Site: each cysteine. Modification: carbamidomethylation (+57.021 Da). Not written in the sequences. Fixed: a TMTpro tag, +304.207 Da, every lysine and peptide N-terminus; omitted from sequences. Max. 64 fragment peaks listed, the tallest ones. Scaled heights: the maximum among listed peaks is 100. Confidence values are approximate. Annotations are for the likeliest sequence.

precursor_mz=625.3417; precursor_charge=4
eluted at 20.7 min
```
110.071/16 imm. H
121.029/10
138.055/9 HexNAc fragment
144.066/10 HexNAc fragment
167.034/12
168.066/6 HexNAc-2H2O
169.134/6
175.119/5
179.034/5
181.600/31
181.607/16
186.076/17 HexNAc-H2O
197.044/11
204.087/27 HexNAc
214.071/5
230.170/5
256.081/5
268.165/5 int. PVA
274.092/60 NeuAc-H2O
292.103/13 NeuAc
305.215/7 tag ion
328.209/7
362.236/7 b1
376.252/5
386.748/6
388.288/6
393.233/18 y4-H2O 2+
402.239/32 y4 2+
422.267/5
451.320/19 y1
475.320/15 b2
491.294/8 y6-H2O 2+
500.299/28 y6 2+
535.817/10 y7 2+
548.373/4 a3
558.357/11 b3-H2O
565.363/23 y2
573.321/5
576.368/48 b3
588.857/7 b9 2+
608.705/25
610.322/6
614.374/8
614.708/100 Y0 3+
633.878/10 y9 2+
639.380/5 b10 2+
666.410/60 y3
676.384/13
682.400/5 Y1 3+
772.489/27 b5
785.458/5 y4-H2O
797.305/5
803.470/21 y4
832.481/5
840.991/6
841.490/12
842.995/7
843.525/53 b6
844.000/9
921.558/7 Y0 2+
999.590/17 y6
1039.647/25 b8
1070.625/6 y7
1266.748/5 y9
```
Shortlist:
1) GLTPVAPVHTNK plus O-linked sugar of composition HexNAc1Hex1NeuAc1 (+656.228 Da), site not determined, probability 0.90
Precursor neutral mass: 2497.338 Da

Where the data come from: The sample under study is from Mus musculus. Sample conditions: multiplex: pooled TMTpro-16plex channels of mixed experimental conditions. Proteolysis was carried out with trypsin. Instrument and fragmentation method: Orbitrap Eclipse, HCD.